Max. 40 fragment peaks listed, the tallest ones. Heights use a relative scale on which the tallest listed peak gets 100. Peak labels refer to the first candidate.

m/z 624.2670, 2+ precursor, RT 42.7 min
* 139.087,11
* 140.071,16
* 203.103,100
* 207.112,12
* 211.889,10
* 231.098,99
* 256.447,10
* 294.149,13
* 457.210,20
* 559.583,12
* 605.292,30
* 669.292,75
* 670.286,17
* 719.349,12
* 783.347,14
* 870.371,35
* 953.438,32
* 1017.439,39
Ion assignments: a2+ = 203.103 | b2+ = 231.098 | y2+ = 294.149 | y3+ = 457.210 | y5-CH4SO+ = 605.292 | y5+ = 669.292 | y6+ = 783.347 | y7+ = 870.371 | y8-CH4SO+ = 953.438 | y8+ = 1017.439
Match: TEFSNPDYM(+15.99)K 99%
Chemical formula: C54H78N12O20S | Theoretical neutral mass: 1246.5176 Da | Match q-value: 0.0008 | Observed mass: 1246.519 Da | Residues the ladder does not order: T1-E2, P6-D7, M9-K10

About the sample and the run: The study's record names Ramazzottius varieornatus and Hypsibius exemplaris. Sample details: material: storage cells; treatment: starved 48 h. Proteins were cut into peptides with trypsin. Recorded with HCD fragmentation (instrument: Orbitrap Exploris 480).